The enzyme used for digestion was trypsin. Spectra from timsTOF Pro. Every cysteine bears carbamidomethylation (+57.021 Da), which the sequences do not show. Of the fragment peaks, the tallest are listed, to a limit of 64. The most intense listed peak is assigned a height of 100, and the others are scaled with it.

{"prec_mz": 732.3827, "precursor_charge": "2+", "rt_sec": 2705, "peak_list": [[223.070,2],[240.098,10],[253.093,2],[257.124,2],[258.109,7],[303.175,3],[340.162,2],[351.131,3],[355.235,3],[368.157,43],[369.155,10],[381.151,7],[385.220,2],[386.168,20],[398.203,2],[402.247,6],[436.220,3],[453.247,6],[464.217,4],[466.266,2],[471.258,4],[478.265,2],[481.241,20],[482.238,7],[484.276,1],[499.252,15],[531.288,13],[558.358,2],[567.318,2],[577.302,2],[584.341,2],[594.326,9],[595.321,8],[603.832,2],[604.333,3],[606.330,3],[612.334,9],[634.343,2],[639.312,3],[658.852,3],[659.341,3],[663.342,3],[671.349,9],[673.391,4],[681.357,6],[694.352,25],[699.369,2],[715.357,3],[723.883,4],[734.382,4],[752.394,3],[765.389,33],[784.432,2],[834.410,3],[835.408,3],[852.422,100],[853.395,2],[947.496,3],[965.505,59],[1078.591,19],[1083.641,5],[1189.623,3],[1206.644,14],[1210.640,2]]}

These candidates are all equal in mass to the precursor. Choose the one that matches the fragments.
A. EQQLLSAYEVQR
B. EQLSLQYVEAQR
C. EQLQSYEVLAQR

A fits best. For the b and y ions, the match counts are 15 for A, 6 for B and 6 for C.

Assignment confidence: confident, 99%
Fragment assignments: y7 = 852.422; y8 = 965.505; b3-H2O = 368.157; y6 = 765.389; y5 = 694.352; b3 = 386.168; b4-H2O = 481.241; y9 = 1078.591; b4 = 499.252; y10 = 1206.644; y4 = 531.288; b2-H2O = 240.098; b5 = 612.334; b5-H2O = 594.326; y10-NH3²⁺ = 595.321; b2 = 258.109; y3 = 402.247; b6-H2O = 681.357; a4 = 471.258; int QLL = 355.235; y11-H2O²⁺ = 658.852; b7-H2O = 752.394; y11-NH3²⁺ = 659.341; y10-NH3 = 1189.623; y7-H2O M+1 = 835.408; y2 = 303.175; y8-H2O = 947.496; y7-H2O = 834.410; int QQ = 257.124; y3-NH3 = 385.220; a5 = 584.341; y10²⁺ = 603.832; b6 = 699.369